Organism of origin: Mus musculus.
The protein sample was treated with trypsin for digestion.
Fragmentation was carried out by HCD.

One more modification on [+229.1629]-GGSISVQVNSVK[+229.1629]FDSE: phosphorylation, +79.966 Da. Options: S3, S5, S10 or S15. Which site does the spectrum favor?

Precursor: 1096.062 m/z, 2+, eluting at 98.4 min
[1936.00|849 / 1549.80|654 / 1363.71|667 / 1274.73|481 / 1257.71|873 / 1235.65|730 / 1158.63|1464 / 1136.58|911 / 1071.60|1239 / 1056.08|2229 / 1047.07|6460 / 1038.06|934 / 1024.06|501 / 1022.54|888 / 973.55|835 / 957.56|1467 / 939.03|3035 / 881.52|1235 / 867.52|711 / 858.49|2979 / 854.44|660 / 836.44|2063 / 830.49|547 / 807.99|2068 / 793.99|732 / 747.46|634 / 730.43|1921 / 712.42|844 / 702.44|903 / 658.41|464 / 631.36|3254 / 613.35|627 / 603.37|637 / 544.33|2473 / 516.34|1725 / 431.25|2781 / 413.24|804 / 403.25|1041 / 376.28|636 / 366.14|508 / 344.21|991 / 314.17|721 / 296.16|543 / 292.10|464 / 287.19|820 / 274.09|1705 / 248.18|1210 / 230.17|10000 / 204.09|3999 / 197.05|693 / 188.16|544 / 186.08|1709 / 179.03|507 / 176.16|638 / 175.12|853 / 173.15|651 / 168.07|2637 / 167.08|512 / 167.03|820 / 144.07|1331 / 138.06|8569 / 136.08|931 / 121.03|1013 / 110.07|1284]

There is a fit between b12++ at 807.99, b14++ at 939.03 and b10 at 1158.63 and S15, and none between b12++ at 807.99, b14++ at 939.03 and b10 at 1158.63 and S10. The ion evidence from b5 at 631.36, b7 at 858.49 and b14++ at 939.03 matches a modified S15 and not a modification on S5. The ions b5 at 631.36, b7 at 858.49 and b14++ at 939.03 fit S15 and not S3. The site is S15: [+229.1629]-GGSISVQVNSVK[+229.1629]FDS[+79.9663]E.

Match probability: 99%
Peak identities:
230.17 → intact tag
1047.07 → precursor-H3PO4++
631.36 → b5
939.03 → b14++
858.49 → b7
431.25 → b3
544.33 → b4
807.99 → b12++
836.44 → y5-H3PO4
730.43 → b6
516.34 → a4
957.56 → b8
1158.63 → b10
1071.60 → b9
881.52 → b13++
403.25 → a3
344.21 → b2
1136.58 → y8-H3PO4
702.44 → a6
1022.54 → b15++
1257.71 → b11
712.42 → b6-H2O
973.55 → b15-H3PO4++
287.19 → b1
413.24 → b3-H2O
1235.65 → y9-H3PO4
1363.71 → y10-H3PO4
1549.80 → y12-H3PO4
603.37 → a5
613.35 → b5-H2O
830.49 → a7
658.41 → int. NSVK[+229.1629]